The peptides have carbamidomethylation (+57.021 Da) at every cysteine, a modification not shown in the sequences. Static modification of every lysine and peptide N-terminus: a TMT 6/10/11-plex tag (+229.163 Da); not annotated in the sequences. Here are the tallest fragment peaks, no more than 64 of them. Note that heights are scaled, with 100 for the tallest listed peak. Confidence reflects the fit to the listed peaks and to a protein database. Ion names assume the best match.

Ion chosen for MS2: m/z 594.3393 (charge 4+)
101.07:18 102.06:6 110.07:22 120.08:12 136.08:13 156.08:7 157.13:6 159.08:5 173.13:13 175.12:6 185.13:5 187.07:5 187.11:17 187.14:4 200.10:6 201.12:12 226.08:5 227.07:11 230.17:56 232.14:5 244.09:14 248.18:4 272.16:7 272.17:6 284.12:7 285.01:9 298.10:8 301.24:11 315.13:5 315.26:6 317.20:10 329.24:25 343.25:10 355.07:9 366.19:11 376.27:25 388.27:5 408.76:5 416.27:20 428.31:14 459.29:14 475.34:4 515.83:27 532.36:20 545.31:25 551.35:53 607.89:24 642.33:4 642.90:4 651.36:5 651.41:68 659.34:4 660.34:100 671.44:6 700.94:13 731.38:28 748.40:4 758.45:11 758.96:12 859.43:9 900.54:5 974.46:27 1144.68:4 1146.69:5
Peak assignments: 376.27 (y1) | 475.34 (y2) | 532.36 (y3) | 408.76 (y5^2) | 459.29 (y6^2) | 515.83 (y7^2) | 551.35 (y8^2) | 607.89 (y9^2) | 651.41 (y10^2) | 700.94 (y11^2) | 758.45 (y12^2) | 317.20 (b1) | 416.27 (b2) | 545.31 (b3) | 660.34 (b4) | 731.38 (b5) | 859.43 (b6) | 974.46 (b7) | 671.44 (y4-NH3) | 900.54 (y6-NH3) | 642.33 (b4-H2O) | 388.27 (a2) | 157.13 (internal LA-CO) | 159.08 (internal DA-CO) | 173.13 (internal SL-CO) | 185.13 (internal LA) | 187.07 (internal DA) | 187.11 (internal VS) | 200.10 (internal AQ) | 201.12 (internal SL) | 244.09 (internal QD) | 272.16 (internal SLA) | 315.13 (internal DAQ) | 101.07 (Q immonium) | 102.06 (E immonium) | 230.17 (intact tag) | 758.96 (y12^2 M+1)
Top hit: SVEDAQDVSLALTQRGVK
Conf.: high
Modified residues: only the fixed ones; Precursor mass error: +0.5 ppm; Share of listed intensity explained: 75%; Bonds covered: 16 of 17; Taxon: Homo sapiens; Residues the ladder does not order: Q14-R15

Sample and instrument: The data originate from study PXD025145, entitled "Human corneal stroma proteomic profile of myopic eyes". The origin of the sample is Homo sapiens. Experimental condition: run type: fraction series; material: corneal stroma tissue (surgical lenticule); clinical group: myopia; tmt channels: low myopia (3 pools) and high myopia (3 pools); fraction: fraction 8. The protein sample was treated with trypsin for digestion. Fragmentation: HCD; instrument: Q Exactive.